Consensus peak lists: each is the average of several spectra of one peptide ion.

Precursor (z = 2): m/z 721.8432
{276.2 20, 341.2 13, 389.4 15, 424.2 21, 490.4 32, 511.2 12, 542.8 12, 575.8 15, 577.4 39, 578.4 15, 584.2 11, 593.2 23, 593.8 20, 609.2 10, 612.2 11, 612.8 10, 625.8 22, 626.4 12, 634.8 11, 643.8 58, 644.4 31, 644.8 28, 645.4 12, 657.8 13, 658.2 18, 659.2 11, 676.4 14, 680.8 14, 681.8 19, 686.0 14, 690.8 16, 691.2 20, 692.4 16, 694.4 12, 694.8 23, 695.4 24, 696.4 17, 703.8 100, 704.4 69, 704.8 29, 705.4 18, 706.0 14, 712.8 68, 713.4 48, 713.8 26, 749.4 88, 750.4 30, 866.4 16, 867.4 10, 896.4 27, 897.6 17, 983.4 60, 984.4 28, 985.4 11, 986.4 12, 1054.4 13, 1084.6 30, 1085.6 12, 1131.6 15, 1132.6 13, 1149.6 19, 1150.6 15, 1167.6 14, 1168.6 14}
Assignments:
276.2: y2
341.2: b4-H2O
389.4: y3
490.4: y4
542.8: y10(2+)
577.4: y5
578.4: y5 13C
643.8: y12(2+)
676.4: b7-H2O
694.4: b7
712.8: parent-H2O(2+)
749.4: y7
750.4: y7 13C
866.4: b9
867.4: b9 13C
896.4: y8
897.6: y8 13C
983.4: y9
984.4: y9 13C
1054.4: b11
1084.6: y10
1085.6: y10 13C
1149.6: b12-H2O
1150.6: b12-H2O 13C
1167.6: b12
ID: GVTTTSM[Oxidation]GDSTITR
Certainty: 99%
Modified residues: oxidation on M7
Molecular formula: C56H99N17O25S
Calculated monoisotopic mass: 1441.6719 Da
Explained intensity: 45%
Backbone bonds with an ion: 9 of 13
Residues the ladder does not order: G1-V2, G8-D9, T13-R14

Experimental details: The sample was obtained from Danio rerio. The fragmentation method was CID. Fragment masses are of low resolution, good to about 0.5 m/z.